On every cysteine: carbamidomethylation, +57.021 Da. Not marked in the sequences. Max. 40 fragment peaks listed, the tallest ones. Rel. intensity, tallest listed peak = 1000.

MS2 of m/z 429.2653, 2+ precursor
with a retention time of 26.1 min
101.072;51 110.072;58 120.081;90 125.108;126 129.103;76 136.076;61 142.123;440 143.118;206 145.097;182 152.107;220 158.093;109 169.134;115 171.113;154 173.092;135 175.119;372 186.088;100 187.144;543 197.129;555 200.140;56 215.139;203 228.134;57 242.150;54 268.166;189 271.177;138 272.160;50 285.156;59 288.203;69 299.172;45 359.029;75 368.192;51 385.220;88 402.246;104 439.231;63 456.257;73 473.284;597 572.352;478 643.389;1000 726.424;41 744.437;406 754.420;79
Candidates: {"LTAVANLR": "99%"}
Chemical formula: C37H68N12O11; Mass error: +3.5 ppm; Intensity explained: 80%; Bonds covered: 7 of 7; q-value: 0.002; Observed mass: 856.516 Da; Specificity: one end was not made by the enzyme; Residues the ladder does not order: none
Assignments: 143.118: int AV-CO | 145.097: int TA-CO | 158.093: y1-NH3+ | 171.113: int AV | 173.092: int TA | 175.119: y1+ | 186.088: int AN | 187.144: a2+ | 197.129: b2-H2O+ | 200.140: int NL-CO | 215.139: b2+ | 228.134: int NL | 242.150: int AVA | 268.166: b3-H2O+ | 271.177: y2-NH3+ | 272.160: int TAV | 285.156: int VAN | 288.203: y2+ | 299.172: int ANL | 385.220: y3-NH3+ | 402.246: y3+ | 456.257: y4-NH3+ | 473.284: y4+ | 572.352: y5+ | 643.389: y6+ | 726.424: y7-H2O+ | 744.437: y7+

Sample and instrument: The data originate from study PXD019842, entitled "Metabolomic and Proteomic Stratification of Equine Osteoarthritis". In terms of species, the sample is from Equus caballus. Sample details: material: synovial fluid; extract: native (no depletion). Enzymatic digestion was performed using trypsin. The instrument in this experiment was Q Exactive.